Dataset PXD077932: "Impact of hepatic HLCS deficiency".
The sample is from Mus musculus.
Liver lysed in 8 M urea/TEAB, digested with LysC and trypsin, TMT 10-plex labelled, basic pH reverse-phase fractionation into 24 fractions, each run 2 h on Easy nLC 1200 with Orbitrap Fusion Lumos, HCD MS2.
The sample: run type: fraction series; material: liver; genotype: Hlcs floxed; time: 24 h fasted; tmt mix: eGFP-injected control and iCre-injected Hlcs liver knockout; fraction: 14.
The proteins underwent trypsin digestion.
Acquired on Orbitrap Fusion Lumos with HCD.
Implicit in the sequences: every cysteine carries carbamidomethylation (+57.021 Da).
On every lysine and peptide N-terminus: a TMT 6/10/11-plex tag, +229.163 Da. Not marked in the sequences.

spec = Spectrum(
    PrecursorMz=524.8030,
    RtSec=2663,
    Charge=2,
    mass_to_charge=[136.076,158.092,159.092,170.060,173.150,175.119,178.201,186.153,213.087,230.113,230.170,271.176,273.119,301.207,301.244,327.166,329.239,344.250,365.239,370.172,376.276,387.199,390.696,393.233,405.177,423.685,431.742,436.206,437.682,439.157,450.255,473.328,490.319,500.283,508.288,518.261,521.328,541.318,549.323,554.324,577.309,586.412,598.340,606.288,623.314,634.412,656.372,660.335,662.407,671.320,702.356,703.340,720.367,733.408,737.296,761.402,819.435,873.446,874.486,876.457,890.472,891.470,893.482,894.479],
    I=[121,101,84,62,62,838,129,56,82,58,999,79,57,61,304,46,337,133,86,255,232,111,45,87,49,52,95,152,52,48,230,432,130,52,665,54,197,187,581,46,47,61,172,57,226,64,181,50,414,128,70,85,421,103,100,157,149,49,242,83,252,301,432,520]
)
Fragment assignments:
  136.076 immonium Y
  158.092 y(1)-17
  175.119 y(1)
  230.170 intact tag
  273.119 y(2)-17
  365.239 a(1)
  370.172 y(3)-17
  387.199 y(3)
  393.233 b(1)
  450.255 b(2)
  500.283 y(4)
  521.328 a(3)
  549.323 b(3)
  634.412 a(4)
  656.372 y(6)
  662.407 b(4)
  874.486 b(6)
Candidate peptides:
- YGVLPDR [0.95]
Molecular formula: C45[13C]4H78N11[15N]O13 | Calculated mass: 1047.5916 Da | Precursor error: -0.1 ppm | Bonds covered: 5 of 6 | Residues the ladder does not order: P5-D6